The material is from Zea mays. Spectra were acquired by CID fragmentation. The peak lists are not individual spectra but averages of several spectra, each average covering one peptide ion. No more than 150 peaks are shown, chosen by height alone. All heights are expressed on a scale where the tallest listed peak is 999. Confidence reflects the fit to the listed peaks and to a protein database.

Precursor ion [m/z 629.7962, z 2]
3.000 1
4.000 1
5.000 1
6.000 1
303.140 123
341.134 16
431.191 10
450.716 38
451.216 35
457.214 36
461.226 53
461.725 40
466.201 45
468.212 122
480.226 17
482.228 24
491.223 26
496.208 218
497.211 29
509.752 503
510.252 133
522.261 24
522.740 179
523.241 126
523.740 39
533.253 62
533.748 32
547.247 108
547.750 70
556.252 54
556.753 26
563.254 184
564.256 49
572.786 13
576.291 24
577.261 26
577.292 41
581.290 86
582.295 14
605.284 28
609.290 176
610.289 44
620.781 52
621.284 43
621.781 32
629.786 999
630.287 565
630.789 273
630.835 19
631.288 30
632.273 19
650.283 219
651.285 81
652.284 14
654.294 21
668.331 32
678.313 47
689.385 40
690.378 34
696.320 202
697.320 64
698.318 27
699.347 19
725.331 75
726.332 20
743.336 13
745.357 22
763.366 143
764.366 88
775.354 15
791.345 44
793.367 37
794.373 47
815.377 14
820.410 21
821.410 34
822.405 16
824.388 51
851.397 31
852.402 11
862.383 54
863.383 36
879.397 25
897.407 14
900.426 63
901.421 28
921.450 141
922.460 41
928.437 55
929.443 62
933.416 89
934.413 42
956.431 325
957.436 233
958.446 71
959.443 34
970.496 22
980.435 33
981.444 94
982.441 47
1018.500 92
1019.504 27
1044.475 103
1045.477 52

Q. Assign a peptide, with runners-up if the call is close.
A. DVSGHLSPYHF
Confidence: secure
Runners-up: -

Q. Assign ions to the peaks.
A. 629.79 precursor²⁺ | 630.29 precursor²⁺ iso1 | 956.43 b9 | 630.79 precursor²⁺ iso2 | 957.44 b9 iso1 | 650.28 y5 | 496.21 b5 | 696.32 b7 | 563.25 y4 | 522.74 y9²⁺ | 609.29 b6 | 763.37 y6 | 523.24 y9²⁺ iso1 | 303.14 y2 | 468.21 a5 | 547.25 b10²⁺ | 1044.48 y9 | 764.37 y6 iso1 | 581.29 a6 | 651.29 y5 iso1 | 958.45 b9 iso2 | 547.75 b10²⁺ iso1 | 697.32 b7 iso1 | 900.43 y7 | 929.44 a9 iso1 | 928.44 a9 | 461.23 int. LSPY | 1045.48 y9 iso1 | 620.78 precursor-H2O²⁺ | 564.26 y4 iso1 | 678.31 b7-H2O | 466.20 y3 | 610.29 b6 iso1 | 621.28 precursor-H2O²⁺ iso1 | 523.74 y9²⁺ iso2 | 450.72 y7²⁺ | 793.37 b8 | 451.22 y7²⁺ iso1 | 959.44 b9 iso3 | 668.33 a7 | 621.78 precursor-H2O²⁺ iso2 | 631.29 precursor²⁺ iso3 | 497.21 b5 iso1 | 901.42 y7 iso1 | 698.32 b7 iso2 | 745.36 y6-H2O | 632.27 y5-H2O | 775.35 b8-H2O | 582.30 a6 iso1 | 652.28 y5 iso2

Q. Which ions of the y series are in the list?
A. y2, y3, y4, y5, y6, y7 and y9.

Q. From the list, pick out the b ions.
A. b5, b6, b7, b8, b9 and b10.

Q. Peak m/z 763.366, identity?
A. The peak at m/z 763.366 comes from y6, that is, the last 6 residues (LSPYHF), charge 1+.